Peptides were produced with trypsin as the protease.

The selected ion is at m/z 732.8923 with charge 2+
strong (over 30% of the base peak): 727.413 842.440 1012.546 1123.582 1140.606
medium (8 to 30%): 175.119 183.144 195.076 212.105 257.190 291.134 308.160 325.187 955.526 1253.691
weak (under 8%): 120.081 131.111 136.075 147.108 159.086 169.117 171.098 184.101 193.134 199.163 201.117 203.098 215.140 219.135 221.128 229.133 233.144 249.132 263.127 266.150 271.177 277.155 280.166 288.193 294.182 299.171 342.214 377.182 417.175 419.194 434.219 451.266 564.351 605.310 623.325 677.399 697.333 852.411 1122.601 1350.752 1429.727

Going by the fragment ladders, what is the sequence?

The precursor, m/z 732.8923 with charge state 2+, has neutral mass 1463.770 Da.

y ions in order from the C-terminus, measured from water plus a proton (19.018):
y1 175.119: +156.101 = R
y3 451.266: +276.147 = a gap (could be L/I + Y, in either order)
y4 564.351: +113.085 = L/I
y5 727.413: +163.062 = Y
y6 842.440: +115.027 = D
y7 955.526: +113.086 = L/I
y8 1012.546: +57.020 = G
y9 1140.606: +128.060 = Q
y10 1253.691: +113.085 = L/I
y11 1350.752: +97.061 = P
Last y ion to whole peptide (MH+): 114.03 = N

Starting from a proton (1.007), the b series reads from the N-terminus:
b2 212.105: +211.098 = a gap (could be N + P, in either order)
b3 325.187: +113.082 = L/I

Partial sequence: NPLQGLDYL(276.147 Da)R. Any L could be I.

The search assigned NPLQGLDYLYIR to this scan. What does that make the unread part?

YI weighs 276.147, for the gap of 276.147.
Peptide mass: 1463.777 Da (calculated).

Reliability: 0.99
Peaks accounted for: 136.075 Imm-Y, 175.119 y1, 195.076 b2-NH3, 212.105 b2, 271.177 y2-NH3, 277.155 int. YL, 299.171 int. LQG, 308.160 b3-NH3, 325.187 b3, 451.266 y3, 564.351 y4, 727.413 y5, 842.440 y6, 955.526 y7, 1012.546 y8, 1122.601 y9-H2O, 1123.582 y9-NH3, 1140.606 y9, 1253.691 y10, 1350.752 y11